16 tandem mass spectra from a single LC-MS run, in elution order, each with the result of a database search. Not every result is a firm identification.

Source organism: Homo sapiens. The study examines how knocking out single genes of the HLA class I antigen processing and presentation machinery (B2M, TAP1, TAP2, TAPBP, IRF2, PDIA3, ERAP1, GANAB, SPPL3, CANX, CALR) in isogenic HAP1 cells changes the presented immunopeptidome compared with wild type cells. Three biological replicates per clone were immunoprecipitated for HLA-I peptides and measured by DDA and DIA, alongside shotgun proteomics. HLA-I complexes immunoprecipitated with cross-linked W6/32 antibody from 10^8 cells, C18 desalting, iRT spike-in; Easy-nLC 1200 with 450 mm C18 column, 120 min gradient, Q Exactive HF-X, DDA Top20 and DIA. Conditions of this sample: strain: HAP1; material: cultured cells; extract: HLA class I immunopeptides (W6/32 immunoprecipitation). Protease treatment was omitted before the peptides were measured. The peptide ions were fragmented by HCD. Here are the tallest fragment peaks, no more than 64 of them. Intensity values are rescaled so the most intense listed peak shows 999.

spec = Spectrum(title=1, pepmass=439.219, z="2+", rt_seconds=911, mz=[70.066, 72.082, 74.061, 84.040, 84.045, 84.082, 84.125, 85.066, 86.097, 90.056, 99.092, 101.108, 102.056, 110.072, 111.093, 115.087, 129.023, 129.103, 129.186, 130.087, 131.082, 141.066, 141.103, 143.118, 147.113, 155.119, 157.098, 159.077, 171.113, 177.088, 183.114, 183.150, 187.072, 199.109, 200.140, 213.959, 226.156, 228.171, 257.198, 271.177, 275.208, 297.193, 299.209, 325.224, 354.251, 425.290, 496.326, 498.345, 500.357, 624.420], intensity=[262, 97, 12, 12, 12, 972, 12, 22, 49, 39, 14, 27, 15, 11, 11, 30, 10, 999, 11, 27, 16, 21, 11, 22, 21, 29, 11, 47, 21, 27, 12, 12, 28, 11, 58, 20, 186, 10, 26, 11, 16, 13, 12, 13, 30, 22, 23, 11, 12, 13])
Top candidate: unknown
Precursor neutral mass: 876.423 Da

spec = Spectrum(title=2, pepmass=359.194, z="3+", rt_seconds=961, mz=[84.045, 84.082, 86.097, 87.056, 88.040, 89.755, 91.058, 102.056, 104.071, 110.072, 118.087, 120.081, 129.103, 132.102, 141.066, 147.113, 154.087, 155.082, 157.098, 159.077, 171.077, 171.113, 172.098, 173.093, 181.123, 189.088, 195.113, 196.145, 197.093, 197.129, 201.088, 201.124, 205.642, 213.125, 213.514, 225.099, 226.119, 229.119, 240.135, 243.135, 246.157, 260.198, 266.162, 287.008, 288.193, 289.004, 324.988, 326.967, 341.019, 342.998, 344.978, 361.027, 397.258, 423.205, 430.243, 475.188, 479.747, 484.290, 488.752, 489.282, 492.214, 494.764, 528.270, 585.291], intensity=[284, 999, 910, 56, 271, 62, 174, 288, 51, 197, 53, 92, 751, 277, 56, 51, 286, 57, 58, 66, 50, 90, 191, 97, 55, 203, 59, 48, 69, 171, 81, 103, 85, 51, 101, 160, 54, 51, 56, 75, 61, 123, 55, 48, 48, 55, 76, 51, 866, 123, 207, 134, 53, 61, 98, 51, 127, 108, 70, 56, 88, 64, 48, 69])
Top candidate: no peptide assigned
Precursor neutral mass: 1074.560 Da

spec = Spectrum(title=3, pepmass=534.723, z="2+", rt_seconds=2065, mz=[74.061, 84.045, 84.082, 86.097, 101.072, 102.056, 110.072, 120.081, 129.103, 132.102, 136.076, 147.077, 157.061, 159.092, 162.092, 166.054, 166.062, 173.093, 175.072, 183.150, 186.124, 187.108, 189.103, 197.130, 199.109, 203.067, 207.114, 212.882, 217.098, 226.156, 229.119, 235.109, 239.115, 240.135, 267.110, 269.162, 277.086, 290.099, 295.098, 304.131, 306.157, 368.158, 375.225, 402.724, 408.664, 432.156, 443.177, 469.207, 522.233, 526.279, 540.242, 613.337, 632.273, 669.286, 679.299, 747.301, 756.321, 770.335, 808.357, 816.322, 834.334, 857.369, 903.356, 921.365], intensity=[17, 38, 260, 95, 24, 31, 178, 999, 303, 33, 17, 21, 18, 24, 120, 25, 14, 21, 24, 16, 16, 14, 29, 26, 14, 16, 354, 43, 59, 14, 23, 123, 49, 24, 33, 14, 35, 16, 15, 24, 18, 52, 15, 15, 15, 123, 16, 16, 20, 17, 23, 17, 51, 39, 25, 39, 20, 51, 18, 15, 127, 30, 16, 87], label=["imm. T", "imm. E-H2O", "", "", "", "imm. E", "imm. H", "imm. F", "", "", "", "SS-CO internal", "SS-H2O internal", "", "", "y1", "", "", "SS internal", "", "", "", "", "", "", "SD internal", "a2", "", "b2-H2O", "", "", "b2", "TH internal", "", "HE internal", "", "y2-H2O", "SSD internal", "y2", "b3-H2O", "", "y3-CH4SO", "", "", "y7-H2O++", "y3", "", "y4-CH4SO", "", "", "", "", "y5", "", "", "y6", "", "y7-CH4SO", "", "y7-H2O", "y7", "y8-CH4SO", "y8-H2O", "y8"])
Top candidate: FSSDVTHEM(+15.99)
Probability correct: 99%
Elemental formula: C44H65N11O18S
Calculated mass: 1067.4230 Da
Intensity explained: 66%
Bond coverage: 7 of 8
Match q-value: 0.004
Precursor neutral mass: 1067.431 Da

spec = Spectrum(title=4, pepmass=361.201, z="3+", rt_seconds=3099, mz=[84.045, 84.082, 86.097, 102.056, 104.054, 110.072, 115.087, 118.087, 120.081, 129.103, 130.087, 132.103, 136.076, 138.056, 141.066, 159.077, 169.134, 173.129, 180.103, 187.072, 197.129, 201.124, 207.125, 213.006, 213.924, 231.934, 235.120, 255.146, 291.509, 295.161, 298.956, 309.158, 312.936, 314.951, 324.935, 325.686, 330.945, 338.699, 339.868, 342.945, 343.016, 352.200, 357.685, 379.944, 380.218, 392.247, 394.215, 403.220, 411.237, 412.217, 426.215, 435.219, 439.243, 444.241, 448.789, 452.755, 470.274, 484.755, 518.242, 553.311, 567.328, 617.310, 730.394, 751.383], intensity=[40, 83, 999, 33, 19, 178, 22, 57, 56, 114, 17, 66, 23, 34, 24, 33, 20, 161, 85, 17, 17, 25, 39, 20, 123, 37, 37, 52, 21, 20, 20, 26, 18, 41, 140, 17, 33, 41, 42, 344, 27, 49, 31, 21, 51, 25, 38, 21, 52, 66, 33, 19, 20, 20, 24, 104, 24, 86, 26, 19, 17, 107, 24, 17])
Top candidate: no reliable match
Precursor neutral mass: 1080.581 Da

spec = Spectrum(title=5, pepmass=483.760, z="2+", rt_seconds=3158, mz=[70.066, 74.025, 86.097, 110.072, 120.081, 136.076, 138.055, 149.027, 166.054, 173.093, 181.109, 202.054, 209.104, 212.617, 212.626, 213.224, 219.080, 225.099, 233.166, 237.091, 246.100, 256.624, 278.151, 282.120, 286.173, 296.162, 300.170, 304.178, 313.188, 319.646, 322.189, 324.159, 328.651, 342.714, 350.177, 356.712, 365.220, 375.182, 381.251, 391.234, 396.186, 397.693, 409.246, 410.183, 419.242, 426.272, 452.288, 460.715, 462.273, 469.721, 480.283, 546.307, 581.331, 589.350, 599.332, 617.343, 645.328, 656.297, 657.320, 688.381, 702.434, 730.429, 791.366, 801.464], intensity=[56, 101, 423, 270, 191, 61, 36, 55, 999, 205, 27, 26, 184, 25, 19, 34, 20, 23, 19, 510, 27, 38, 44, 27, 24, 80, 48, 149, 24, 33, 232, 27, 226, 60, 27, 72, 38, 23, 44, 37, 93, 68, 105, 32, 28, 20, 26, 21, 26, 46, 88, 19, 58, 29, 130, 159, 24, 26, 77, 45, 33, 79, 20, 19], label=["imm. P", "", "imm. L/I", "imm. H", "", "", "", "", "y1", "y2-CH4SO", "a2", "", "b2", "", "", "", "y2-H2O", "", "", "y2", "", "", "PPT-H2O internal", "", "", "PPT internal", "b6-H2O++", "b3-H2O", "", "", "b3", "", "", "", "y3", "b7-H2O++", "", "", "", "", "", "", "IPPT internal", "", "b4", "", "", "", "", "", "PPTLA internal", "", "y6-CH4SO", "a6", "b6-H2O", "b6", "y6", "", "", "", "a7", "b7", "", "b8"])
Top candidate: HAIPPTLAM(+15.99)
Probability correct: 95%
Elemental formula: C43H71N11O12S
Calculated mass: 965.5004 Da
Intensity explained: 70%
Bond coverage: 6 of 8
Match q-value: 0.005
Precursor neutral mass: 965.505 Da

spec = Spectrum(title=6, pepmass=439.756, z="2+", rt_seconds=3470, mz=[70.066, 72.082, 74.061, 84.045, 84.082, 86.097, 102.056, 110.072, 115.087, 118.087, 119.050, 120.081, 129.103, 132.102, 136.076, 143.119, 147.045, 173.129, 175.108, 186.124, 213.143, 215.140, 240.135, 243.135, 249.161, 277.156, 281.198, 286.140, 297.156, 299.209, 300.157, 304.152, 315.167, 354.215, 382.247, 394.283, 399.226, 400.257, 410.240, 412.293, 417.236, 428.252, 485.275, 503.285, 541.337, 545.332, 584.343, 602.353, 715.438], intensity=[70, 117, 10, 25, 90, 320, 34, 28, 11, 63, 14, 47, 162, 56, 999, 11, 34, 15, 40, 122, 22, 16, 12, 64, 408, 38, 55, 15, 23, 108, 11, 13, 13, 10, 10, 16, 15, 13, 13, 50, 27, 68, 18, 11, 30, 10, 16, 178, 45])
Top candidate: unknown
Precursor neutral mass: 877.497 Da

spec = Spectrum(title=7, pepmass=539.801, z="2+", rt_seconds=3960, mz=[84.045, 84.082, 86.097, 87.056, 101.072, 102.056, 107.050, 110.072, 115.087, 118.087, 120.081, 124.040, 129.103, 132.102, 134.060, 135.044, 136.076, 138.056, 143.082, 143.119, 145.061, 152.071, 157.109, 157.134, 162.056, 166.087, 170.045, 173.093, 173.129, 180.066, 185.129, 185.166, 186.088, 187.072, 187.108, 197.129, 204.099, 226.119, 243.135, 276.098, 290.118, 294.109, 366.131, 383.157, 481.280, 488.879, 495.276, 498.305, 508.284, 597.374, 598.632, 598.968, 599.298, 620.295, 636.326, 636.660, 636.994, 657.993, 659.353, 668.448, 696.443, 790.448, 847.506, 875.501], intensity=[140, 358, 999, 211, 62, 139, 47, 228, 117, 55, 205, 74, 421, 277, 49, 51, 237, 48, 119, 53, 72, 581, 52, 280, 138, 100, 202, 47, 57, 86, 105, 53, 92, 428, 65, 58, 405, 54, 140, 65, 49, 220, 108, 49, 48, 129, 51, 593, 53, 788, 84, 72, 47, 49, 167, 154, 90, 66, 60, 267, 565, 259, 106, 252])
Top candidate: unidentified
Precursor neutral mass: 1077.587 Da

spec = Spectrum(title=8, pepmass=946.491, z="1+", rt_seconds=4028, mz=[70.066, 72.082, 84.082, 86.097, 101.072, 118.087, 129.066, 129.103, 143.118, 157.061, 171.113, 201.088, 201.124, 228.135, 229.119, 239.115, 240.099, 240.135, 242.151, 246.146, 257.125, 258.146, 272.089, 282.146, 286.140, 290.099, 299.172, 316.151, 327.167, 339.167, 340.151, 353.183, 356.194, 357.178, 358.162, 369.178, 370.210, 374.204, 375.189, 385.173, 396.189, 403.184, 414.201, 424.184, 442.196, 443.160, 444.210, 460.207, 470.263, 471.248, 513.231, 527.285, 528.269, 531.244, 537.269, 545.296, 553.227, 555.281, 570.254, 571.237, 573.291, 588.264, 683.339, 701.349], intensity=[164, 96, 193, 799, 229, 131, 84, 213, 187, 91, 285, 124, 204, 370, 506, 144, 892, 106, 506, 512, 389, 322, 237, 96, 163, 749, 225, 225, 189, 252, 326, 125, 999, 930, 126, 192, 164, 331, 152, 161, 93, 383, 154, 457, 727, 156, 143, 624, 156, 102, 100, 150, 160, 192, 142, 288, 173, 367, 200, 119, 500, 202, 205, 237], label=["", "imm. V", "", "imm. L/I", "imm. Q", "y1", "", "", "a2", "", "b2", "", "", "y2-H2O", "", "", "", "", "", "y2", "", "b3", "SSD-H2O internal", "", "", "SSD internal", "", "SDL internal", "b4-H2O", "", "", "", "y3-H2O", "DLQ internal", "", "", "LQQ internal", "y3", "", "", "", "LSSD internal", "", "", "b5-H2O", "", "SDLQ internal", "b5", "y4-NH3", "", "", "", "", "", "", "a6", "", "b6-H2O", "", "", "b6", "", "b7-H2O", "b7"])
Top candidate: GLSSDLQQV
Probability correct: 98%
Elemental formula: C39H67N11O16
Calculated mass: 945.4767 Da
Intensity explained: 57%
Bond coverage: 6 of 8
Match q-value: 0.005
Precursor neutral mass: 945.484 Da

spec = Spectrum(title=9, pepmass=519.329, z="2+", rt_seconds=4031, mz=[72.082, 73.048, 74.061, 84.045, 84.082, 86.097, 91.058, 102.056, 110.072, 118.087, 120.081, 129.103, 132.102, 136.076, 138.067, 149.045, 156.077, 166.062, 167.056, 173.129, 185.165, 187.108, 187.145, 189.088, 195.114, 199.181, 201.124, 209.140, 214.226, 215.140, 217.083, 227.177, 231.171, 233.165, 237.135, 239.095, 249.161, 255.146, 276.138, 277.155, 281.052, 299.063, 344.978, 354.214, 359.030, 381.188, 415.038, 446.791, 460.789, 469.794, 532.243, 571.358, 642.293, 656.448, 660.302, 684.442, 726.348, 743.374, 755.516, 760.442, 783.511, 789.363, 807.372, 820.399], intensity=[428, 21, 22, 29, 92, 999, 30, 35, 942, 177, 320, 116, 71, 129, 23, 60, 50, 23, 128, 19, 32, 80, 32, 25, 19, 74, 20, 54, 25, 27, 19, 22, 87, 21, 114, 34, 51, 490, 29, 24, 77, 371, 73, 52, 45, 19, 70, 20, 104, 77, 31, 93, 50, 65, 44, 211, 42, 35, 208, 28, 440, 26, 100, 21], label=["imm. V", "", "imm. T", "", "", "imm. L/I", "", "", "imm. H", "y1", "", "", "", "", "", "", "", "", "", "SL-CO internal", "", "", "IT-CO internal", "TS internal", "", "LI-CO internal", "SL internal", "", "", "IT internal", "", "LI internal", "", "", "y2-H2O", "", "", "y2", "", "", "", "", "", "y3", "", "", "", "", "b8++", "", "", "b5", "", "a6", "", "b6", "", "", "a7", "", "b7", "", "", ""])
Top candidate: RITSLIVHV
Probability correct: 70%
Precursor neutral mass: 1036.643 Da

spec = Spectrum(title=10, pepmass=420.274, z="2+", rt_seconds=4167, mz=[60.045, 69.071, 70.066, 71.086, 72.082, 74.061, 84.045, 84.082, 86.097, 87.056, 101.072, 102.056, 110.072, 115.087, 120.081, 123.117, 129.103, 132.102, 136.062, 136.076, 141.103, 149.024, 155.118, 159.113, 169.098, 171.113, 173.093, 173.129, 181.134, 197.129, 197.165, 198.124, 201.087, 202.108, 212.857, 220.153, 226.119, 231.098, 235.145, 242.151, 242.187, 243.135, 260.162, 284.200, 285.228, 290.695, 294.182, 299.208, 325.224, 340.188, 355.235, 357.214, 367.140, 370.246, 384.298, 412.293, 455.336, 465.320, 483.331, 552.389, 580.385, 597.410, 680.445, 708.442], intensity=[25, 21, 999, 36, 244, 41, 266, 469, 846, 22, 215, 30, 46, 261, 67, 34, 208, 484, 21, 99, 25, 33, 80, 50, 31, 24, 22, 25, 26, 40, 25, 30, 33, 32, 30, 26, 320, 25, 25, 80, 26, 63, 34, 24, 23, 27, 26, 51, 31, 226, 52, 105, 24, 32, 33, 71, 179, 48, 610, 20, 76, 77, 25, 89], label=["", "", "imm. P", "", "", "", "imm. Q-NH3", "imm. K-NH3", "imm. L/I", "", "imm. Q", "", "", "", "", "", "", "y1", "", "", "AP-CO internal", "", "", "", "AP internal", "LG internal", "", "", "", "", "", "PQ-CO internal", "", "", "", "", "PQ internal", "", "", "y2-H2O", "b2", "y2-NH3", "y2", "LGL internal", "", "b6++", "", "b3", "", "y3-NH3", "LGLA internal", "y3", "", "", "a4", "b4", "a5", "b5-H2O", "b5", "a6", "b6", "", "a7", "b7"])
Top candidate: KLGLAPQI
Probability correct: 45%
Not ruled out: KLGIAPQI (45%)
Leucine and isoleucine cannot be told apart here.
Precursor neutral mass: 838.533 Da

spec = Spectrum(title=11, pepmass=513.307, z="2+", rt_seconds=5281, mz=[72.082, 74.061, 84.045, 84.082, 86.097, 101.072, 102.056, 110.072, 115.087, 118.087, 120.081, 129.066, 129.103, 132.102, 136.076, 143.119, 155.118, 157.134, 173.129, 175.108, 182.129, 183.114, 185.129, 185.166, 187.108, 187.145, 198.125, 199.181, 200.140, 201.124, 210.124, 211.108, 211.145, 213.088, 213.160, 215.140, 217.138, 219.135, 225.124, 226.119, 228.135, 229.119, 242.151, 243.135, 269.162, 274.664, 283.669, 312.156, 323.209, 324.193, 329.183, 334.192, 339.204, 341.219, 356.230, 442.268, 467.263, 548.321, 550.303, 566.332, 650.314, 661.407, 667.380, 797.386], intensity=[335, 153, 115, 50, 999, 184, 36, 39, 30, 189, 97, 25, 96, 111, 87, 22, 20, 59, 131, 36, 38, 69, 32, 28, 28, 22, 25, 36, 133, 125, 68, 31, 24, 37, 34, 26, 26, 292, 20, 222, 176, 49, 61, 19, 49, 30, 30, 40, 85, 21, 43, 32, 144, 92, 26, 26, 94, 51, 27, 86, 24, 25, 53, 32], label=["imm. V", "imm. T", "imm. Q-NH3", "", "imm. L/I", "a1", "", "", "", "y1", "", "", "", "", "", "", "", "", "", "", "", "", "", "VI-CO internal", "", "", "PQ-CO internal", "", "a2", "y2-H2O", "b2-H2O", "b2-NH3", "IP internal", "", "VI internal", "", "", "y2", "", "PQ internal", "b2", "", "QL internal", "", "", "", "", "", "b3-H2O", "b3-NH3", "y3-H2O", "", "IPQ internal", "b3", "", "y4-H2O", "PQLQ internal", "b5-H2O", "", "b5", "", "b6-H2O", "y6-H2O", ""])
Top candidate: QVIPQLQTV
Probability correct: 95%
Elemental formula: C46H80N12O14
Calculated mass: 1024.5917 Da
Intensity explained: 72%
Bond coverage: 5 of 8
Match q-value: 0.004
Precursor neutral mass: 1024.599 Da

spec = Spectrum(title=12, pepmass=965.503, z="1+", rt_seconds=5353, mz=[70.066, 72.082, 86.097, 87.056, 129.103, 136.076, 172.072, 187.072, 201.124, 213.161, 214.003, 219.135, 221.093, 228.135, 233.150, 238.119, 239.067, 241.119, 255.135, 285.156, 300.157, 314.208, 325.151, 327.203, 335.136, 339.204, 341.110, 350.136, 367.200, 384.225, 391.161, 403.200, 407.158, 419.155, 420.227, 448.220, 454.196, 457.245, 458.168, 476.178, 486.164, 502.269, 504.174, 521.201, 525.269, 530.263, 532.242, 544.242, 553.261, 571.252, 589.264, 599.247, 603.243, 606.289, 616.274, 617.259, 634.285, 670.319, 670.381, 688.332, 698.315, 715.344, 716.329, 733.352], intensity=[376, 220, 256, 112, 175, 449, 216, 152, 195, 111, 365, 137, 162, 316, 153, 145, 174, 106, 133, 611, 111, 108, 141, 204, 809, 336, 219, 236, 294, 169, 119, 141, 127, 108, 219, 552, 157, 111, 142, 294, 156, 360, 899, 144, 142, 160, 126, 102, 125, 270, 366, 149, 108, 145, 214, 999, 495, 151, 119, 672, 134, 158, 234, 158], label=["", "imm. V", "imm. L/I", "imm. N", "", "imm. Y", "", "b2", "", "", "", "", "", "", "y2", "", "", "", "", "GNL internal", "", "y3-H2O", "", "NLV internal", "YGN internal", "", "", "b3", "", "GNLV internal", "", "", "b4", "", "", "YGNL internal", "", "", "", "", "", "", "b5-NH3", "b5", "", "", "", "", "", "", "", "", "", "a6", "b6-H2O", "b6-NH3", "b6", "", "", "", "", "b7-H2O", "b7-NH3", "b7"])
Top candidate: GEYGNLVTI
Probability correct: 95%
Elemental formula: C43H68N10O15
Calculated mass: 964.4866 Da
Intensity explained: 48%
Bond coverage: 6 of 8
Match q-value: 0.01
Precursor neutral mass: 964.496 Da

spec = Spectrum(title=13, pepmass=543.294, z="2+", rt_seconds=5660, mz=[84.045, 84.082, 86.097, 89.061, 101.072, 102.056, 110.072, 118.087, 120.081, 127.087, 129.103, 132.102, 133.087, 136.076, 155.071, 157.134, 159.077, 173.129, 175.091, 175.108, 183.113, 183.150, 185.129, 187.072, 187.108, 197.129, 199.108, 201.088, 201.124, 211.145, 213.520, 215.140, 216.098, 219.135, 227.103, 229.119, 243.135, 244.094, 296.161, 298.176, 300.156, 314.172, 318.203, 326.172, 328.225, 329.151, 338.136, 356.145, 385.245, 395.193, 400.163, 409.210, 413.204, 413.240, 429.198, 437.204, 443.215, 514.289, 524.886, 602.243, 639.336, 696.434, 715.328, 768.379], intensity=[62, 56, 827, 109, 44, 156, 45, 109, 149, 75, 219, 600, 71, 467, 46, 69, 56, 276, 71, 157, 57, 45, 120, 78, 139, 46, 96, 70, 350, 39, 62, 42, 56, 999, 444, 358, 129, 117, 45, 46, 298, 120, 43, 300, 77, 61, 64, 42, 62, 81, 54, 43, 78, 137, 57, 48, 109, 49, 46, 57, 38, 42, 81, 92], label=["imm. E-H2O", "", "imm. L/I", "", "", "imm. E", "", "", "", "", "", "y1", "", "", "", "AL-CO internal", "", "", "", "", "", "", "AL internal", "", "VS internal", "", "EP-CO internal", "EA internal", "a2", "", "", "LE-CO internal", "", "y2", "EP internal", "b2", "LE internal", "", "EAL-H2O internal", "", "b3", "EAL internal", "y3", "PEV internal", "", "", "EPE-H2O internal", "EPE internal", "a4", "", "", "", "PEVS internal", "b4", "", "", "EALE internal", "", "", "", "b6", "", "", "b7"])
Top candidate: VEALEPEVSL
Probability correct: 98%
Elemental formula: C48H80N10O18
Calculated mass: 1084.5652 Da
Intensity explained: 65%
Bond coverage: 7 of 9
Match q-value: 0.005
Precursor neutral mass: 1084.573 Da

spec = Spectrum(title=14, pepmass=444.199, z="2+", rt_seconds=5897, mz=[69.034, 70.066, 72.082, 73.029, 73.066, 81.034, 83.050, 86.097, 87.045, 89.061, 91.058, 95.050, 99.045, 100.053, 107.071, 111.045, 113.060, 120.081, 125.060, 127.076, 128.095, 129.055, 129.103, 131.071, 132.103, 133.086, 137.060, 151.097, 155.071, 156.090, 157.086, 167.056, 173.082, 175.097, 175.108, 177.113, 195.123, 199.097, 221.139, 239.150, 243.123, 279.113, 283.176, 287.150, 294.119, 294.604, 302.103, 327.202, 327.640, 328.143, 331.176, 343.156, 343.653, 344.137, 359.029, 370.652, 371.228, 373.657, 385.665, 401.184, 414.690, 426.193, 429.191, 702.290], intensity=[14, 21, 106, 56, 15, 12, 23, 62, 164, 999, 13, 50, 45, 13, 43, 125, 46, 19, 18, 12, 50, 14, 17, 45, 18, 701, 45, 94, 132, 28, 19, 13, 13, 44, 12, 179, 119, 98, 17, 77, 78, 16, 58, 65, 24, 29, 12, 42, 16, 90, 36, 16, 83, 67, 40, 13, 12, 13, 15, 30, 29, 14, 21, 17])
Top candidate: unknown
Precursor neutral mass: 886.383 Da

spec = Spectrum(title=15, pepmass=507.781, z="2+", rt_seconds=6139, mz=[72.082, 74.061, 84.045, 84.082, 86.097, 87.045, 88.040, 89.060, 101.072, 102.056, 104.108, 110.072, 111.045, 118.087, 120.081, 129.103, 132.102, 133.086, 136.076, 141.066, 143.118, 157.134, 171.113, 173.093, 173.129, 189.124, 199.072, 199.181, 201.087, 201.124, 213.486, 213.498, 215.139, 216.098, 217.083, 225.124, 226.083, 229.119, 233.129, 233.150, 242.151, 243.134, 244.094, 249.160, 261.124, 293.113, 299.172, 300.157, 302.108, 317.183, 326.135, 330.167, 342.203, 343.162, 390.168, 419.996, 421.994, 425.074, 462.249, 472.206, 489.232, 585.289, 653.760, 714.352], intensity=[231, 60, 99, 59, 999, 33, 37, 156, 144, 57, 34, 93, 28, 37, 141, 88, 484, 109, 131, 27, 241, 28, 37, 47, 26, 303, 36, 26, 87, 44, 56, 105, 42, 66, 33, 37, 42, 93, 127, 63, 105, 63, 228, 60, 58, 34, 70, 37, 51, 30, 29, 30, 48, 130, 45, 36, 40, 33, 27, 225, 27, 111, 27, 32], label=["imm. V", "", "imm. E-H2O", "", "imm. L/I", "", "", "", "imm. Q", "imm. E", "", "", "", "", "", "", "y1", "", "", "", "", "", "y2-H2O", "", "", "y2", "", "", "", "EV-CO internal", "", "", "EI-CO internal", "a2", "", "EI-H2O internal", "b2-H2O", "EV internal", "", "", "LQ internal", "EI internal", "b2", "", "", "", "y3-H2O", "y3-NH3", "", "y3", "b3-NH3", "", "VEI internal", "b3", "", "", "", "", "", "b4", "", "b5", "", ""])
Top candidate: NEVEILQGL
Probability correct: 98%
Elemental formula: C44H75N11O16
Calculated mass: 1013.5393 Da
Intensity explained: 61%
Bond coverage: 7 of 8
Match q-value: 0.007
Precursor neutral mass: 1013.547 Da

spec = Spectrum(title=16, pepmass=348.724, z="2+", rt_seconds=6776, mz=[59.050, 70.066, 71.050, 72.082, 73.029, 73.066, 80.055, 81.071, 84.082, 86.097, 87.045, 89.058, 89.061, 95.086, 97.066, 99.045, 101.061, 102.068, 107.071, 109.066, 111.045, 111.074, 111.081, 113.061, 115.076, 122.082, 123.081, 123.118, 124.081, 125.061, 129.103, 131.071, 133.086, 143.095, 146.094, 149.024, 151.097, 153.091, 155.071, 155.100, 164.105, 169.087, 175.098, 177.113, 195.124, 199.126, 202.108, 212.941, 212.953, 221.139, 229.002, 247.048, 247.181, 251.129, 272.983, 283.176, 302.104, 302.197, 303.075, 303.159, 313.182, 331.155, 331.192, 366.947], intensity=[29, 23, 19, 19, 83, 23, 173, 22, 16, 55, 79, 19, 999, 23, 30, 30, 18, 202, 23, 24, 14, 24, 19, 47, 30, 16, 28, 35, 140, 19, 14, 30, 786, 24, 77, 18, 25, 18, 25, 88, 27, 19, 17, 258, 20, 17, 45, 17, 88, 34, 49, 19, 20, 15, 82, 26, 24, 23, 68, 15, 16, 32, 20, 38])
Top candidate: none found
Precursor neutral mass: 695.433 Da